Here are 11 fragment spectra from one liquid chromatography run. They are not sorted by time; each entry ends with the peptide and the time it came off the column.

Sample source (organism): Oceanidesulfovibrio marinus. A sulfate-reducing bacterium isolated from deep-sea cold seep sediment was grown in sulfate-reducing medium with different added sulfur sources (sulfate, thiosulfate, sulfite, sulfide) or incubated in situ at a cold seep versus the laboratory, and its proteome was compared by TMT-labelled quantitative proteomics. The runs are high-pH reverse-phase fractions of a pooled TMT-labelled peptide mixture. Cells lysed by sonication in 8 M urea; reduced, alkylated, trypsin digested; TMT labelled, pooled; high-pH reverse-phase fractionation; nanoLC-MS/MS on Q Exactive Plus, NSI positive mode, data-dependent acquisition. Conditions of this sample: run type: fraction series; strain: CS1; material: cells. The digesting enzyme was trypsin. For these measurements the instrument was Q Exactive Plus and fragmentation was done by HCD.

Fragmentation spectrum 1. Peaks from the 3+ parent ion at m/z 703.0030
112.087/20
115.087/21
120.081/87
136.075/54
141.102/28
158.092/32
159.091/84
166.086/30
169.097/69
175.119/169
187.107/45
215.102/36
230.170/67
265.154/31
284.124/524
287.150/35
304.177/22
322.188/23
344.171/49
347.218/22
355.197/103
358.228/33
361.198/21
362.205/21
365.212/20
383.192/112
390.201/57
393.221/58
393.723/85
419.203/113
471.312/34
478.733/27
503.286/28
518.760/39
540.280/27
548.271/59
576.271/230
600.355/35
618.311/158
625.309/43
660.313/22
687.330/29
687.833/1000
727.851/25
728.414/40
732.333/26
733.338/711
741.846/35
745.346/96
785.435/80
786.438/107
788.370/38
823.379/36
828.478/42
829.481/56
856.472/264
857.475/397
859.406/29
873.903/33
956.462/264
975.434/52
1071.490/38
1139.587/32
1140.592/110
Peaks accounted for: 175.119 = y1, 361.198 = y2, 625.309 = y4, 788.370 = y5, 859.406 = y6, 956.462 = y7, 478.733 = y7++, 1071.490 = y8, 687.833 = y10++, 745.346 = y11++, 390.201 = b1, 503.286 = b2, 618.311 = b3, 733.338 = b4, 518.760 = b6++, 576.271 = b7++, 660.313 = b9++, 741.846 = b10++, 823.379 = b11++, 873.903 = b12++, 158.092 = y1-NH3, 344.171 = y2-NH3, 362.205 = a1, 141.102 = int. PA-CO, 169.097 = int. PA, 284.124 = int. DPA, 304.177 = int. FR, 419.203 = int. DFR, 112.087 = Imm-R-NH3, 120.081 = Imm-F, 136.075 = Imm-Y, 159.091 = Imm-W, 230.170 = tag ion
Best candidate: (+229.16)-C(+57.02)IDDFRDPAYYTWR (very high)
Recorded at 39.2 min

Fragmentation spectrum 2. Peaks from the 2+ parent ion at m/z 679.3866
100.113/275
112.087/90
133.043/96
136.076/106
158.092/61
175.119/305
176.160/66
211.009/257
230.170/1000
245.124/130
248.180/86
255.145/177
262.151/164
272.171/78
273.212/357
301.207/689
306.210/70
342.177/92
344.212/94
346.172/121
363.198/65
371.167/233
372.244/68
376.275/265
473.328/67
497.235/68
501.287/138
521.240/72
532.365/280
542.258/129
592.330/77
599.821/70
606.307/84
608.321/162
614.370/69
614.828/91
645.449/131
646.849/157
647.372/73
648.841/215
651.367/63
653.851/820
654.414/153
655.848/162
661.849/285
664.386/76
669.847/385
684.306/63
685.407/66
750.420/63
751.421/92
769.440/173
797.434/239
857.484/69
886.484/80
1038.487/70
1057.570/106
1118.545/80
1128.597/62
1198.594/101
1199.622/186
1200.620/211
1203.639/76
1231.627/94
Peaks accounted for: 175.119 = y1, 272.171 = y2, 857.484 = y8, 1057.570 = y10, 301.207 = b1, 372.244 = b2, 501.287 = b3, 614.370 = b4, 685.407 = b5, 886.484 = b7, 158.092 = y1-NH3, 255.145 = y2-NH3, 342.177 = y3-NH3, 273.212 = a1, 112.087 = Imm-R-NH3, 230.170 = tag ion
Best candidate: (+229.16)-AAEIANSISPR (very high)
Recorded at 23.7 min

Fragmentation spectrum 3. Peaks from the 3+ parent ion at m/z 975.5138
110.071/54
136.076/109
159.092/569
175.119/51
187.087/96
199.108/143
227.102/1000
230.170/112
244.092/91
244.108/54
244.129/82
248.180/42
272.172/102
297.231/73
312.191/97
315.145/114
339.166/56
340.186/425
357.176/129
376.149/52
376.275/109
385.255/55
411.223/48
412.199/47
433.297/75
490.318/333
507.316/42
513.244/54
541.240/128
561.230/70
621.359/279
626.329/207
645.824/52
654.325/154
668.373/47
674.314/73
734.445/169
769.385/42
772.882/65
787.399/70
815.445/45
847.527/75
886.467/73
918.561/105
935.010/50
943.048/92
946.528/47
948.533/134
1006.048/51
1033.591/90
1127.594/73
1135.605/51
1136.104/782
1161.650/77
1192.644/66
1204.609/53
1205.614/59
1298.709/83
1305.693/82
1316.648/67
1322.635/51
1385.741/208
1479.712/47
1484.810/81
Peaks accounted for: 376.275 = y1, 433.297 = y2, 490.318 = y3, 621.359 = y4, 734.445 = y5, 847.527 = y6, 918.561 = y7, 1033.591 = y8, 1161.650 = y9, 1298.709 = y10, 1385.741 = y11, 1484.810 = y12, 948.533 = y16++, 1006.048 = y17++, 1136.104 = y19++, 1192.644 = y20++, 1305.693 = y22++, 315.145 = b3, 412.199 = b4, 541.240 = b5, 654.325 = b6, 1127.594 = y19-NH3++, 513.244 = a5, 626.329 = a6, 199.108 = int. PE-CO, 227.102 = int. PE, 244.092 = int. QD, 244.108 = int. GW, 340.186 = int. PEI, 376.149 = int. PYD, 561.230 = int. PYDGQ, 674.314 = int. PYDGQL, 110.071 = Imm-H, 136.076 = Imm-Y, 159.092 = Imm-W, 230.170 = tag ion
Best candidate: AGWPEIPYDGQLLVSHQDALLMGGK(+229.16) (very high)
Recorded at 53.1 min

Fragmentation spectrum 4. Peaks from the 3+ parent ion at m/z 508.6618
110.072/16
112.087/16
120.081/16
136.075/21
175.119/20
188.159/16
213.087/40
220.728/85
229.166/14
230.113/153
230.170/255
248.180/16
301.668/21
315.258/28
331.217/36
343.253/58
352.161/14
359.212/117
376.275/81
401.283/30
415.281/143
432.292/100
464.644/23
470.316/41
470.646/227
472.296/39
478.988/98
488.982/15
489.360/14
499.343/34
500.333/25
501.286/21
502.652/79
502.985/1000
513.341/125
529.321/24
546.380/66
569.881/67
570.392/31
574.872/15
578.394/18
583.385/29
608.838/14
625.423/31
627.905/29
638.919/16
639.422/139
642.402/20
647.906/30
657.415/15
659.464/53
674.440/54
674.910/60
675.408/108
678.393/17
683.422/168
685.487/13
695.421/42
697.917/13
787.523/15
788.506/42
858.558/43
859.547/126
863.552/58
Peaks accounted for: 230.113 = y2, 695.421 = y6, 583.385 = y8++, 359.212 = b1, 472.296 = b2, 415.281 = b3++, 513.341 = b5++, 569.881 = b6++, 213.087 = y2-NH3, 678.393 = y6-NH3, 574.872 = y8-NH3++, 639.422 = b7-NH3++, 331.217 = a1, 502.652 = parent-H2O+++, 502.985 = parent-NH3+++, 112.087 = Imm-R-NH3, 230.170 = tag ion
Best candidate: (+229.16)-ELK(+229.16)PVLRPN (very high)
Recorded at 27.9 min

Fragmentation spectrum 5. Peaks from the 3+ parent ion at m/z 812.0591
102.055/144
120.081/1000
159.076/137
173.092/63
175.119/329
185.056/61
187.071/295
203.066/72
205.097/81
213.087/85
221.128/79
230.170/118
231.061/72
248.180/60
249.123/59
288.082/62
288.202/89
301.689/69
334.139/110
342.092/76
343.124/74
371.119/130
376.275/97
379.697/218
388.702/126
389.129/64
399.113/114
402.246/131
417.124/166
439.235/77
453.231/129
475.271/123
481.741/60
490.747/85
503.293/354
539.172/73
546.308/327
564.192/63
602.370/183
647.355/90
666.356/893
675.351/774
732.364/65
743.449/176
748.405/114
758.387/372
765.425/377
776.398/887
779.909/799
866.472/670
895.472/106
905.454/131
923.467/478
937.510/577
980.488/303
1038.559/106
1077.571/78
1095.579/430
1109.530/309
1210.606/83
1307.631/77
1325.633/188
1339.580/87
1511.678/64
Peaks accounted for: 175.119 = y1, 288.202 = y2, 402.246 = y3, 503.293 = y4, 666.356 = y5, 765.425 = y6, 866.472 = y7, 937.510 = y8, 1038.559 = y9, 1095.579 = y10, 1210.606 = y11, 1325.633 = y12, 475.271 = b3, 546.308 = b4, 675.351 = b5, 776.398 = b6, 923.467 = b7, 980.488 = b8, 1109.530 = b9, 1339.580 = b11, 748.405 = y6-NH3, 1077.571 = y10-H2O, 1307.631 = y12-H2O, 758.387 = b6-H2O, 905.454 = b7-H2O, 647.355 = a5, 895.472 = a7, 159.076 = int. GT, 173.092 = int. TA, 187.071 = int. GE, 203.066 = int. N(+0.98)D-CO, 205.097 = int. FG, 221.128 = int. TF-CO, 231.061 = int. N(+0.98)D, 249.123 = int. TF, 288.082 = int. N(+0.98)DG, 334.139 = int. FGE, 389.129 = int. N(+0.98)DGT, 417.124 = int. GEN(+0.98)D, 102.055 = Imm-E, 120.081 = Imm-F, 230.170 = tag ion
Best candidate: (+229.16)-GSTAETFGEN(+0.98)DGTATVYTNIR (very high)
Recorded at 32.5 min

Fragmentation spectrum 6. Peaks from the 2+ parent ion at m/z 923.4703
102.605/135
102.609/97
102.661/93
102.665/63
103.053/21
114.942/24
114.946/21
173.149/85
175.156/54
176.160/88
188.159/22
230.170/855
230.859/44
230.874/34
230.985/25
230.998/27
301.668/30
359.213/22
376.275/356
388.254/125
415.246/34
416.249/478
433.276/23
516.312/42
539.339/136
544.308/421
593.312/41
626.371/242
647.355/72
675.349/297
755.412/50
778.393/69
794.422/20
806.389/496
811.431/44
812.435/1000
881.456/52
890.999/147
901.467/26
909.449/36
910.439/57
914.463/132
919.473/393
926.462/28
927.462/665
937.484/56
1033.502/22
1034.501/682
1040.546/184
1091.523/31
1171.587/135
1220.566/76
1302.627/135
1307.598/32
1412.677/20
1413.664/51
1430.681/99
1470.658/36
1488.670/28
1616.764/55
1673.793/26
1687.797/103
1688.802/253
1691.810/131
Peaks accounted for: 376.275 = y1, 539.339 = y2, 626.371 = y3, 755.412 = y4, 812.435 = y5, 927.462 = y6, 1040.546 = y7, 1171.587 = y8, 1302.627 = y9, 1430.681 = y10, 416.249 = b1, 544.308 = b2, 675.349 = b3, 806.389 = b4, 919.473 = b5, 1034.501 = b6, 1091.523 = b7, 1220.566 = b8, 1307.598 = b9, 1470.658 = b10, 794.422 = y5-H2O, 909.449 = y6-H2O, 910.439 = y6-NH3, 1412.677 = y10-H2O, 1413.664 = y10-NH3, 901.467 = b5-H2O, 388.254 = a1, 516.312 = a2, 647.355 = a3, 778.393 = a4, 914.463 = parent-H2O++, 230.170 = tag ion
Best candidate: (+229.16)-WQMMIN(+0.98)GESYK(+229.16) (very high)
Recorded at 44.5 min

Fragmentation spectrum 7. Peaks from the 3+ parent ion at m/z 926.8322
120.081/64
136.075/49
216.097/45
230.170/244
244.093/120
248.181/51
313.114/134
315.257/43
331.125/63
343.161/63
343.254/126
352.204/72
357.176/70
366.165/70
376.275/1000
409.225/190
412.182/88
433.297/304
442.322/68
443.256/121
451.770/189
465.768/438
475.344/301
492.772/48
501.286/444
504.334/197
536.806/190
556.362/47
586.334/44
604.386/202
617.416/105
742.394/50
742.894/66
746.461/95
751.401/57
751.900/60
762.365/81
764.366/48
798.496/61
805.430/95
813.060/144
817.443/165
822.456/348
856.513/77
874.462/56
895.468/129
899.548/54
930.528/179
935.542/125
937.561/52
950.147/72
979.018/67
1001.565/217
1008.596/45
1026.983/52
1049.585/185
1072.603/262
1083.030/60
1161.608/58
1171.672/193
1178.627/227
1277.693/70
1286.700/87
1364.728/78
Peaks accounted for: 376.275 = y1, 475.344 = y2, 604.386 = y3, 822.456 = y4, 935.542 = y5, 1049.585 = y6, 1178.627 = y7, 1277.693 = y8, 1364.728 = y9, 343.254 = b1, 442.322 = b2, 556.362 = b3, 817.443 = b5, 930.528 = b6, 1001.565 = b7, 1072.603 = b8, 1171.672 = b9, 1286.700 = b10, 805.430 = y4-NH3, 1161.608 = y7-NH3, 937.561 = b7-CH4SO, 315.257 = a1, 216.097 = int. QS, 244.093 = int. DQ, 313.114 = int. DQS-H2O, 331.125 = int. DQS, 343.161 = int. VDQ, 357.176 = int. ENL, 230.170 = tag ion
Best candidate: (+229.16)-IVNM(+15.99)NIAAVDQSVENLW(+31.99)EVK(+229.16) (high)
Recorded at 55.7 min

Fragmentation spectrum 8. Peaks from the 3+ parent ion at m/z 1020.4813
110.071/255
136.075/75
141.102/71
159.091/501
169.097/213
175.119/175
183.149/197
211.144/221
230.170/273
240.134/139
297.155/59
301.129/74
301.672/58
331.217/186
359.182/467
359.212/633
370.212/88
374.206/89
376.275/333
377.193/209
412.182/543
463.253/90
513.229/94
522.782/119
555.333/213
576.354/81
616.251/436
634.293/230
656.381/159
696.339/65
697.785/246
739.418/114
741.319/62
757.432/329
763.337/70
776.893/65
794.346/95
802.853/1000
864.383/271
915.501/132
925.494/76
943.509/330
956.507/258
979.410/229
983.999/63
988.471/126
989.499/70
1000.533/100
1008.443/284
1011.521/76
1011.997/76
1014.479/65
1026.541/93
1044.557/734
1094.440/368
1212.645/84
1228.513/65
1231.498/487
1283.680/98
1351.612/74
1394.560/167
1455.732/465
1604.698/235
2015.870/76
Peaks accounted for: 175.119 = y1, 377.193 = y2, 634.293 = y5, 763.337 = y6, 864.383 = y7, 979.410 = y8, 1094.440 = y9, 1231.498 = y10, 616.251 = y10++, 1394.560 = y11, 697.785 = y11++, 1604.698 = y13, 802.853 = y13++, 2015.870 = y18, 1008.443 = y18++, 359.212 = b1, 555.333 = b3, 656.381 = b4, 757.432 = b5, 943.509 = b6, 1044.557 = b7, 1212.645 = b9, 1283.680 = b10, 1455.732 = b12, 359.182 = y2-H2O, 794.346 = y13-NH3++, 739.418 = b5-H2O, 925.494 = b6-H2O, 1026.541 = b7-H2O, 331.217 = a1, 1014.479 = parent-H2O+++, 141.102 = int. PA-CO, 169.097 = int. PA, 183.149 = int. PL-CO, 211.144 = int. PL, 240.134 = int. PAA, 297.155 = int. PAAG, 301.129 = int. YH, 374.206 = int. PLY, 412.182 = int. PAAGD, 741.319 = int. PLYHDD, 110.071 = Imm-H, 136.075 = Imm-Y, 159.091 = Imm-W, 230.170 = tag ion
Best candidate: (+229.16)-EPVTTWTPAAGDPLYHDDTEGAEW(+15.99)R (high)
Recorded at 41.0 min

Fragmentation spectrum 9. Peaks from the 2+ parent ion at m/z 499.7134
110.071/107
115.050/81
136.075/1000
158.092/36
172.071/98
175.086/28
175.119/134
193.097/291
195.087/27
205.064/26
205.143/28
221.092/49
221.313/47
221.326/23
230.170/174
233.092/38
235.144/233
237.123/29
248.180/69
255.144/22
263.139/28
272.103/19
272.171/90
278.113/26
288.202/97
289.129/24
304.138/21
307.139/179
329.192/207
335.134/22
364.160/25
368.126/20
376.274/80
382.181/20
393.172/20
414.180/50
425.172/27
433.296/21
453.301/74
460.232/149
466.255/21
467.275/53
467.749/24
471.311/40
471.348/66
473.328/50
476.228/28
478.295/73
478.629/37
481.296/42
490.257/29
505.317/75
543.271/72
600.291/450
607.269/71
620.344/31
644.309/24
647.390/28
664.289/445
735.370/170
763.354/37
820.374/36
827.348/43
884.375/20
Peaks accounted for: 175.119 = y1, 272.171 = y2, 329.192 = y3, 460.232 = y4, 607.269 = y5, 304.138 = y5++, 664.289 = y6, 827.348 = y7, 414.180 = y7++, 884.375 = y8, 115.050 = b2, 172.071 = b3, 335.134 = b4, 158.092 = y1-NH3, 255.144 = y2-NH3, 543.271 = y5-CH4SO, 600.291 = y6-CH4SO, 763.354 = y7-CH4SO, 382.181 = y7-CH4SO++, 820.374 = y8-CH4SO, 307.139 = a4, 193.097 = int. GY-CO, 205.064 = int. GM(+15.99), 221.092 = int. GY, 278.113 = int. GGY, 368.126 = int. YGM(+15.99), 136.075 = Imm-Y
Best candidate: GGGYGM(+15.99)MGPR (high); or GGGYGMM(+15.99)GPR (very low)
The site of the modification is ambiguous.
Recorded at 8.7 min

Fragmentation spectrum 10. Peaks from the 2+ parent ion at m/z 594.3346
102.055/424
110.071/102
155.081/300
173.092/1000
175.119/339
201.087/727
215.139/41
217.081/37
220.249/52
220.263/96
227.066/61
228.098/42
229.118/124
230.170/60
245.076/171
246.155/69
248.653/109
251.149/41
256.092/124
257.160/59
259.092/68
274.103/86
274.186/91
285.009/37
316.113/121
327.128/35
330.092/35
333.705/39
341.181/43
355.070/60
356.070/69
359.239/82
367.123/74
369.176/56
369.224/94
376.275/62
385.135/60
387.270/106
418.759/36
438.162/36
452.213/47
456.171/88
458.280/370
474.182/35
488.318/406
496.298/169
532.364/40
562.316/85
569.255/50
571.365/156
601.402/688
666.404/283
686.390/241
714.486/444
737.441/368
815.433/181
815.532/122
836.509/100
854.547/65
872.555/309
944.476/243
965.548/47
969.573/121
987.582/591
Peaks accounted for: 175.119 = y1, 274.186 = y2, 387.270 = y3, 488.318 = y4, 601.402 = y5, 714.486 = y6, 815.532 = y7, 872.555 = y8, 987.582 = y9, 201.087 = b2, 316.113 = b3, 474.182 = b5, 257.160 = y2-NH3, 854.547 = y8-H2O, 969.573 = y9-H2O, 456.171 = b5-H2O, 569.255 = b6-H2O, 173.092 = a2, 215.139 = int. TI, 217.081 = int. ED-CO, 227.066 = int. ED-H2O, 245.076 = int. ED, 256.092 = int. DGT-H2O, 274.103 = int. DGT, 102.055 = Imm-E
Best candidate: AEDGTILTLVR (very high)
Recorded at 37.3 min

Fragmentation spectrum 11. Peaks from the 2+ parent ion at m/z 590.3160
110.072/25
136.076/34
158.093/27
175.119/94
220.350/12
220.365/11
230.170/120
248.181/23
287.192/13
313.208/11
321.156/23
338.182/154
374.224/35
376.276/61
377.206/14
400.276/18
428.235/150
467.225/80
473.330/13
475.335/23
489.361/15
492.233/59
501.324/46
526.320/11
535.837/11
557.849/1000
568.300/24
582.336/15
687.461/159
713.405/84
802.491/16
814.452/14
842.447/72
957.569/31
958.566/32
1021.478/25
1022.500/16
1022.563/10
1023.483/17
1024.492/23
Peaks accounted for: 175.119 = y1, 338.182 = y2, 467.225 = y3, 287.192 = b1, 400.276 = b2, 501.324 = b3, 713.405 = b5, 842.447 = b6, 158.093 = y1-NH3, 321.156 = y2-NH3, 473.330 = a3, 814.452 = a6, 136.076 = Imm-Y, 230.170 = tag ion
Best candidate: (+229.16)-GLTPDEYR (very high)
Recorded at 20.4 min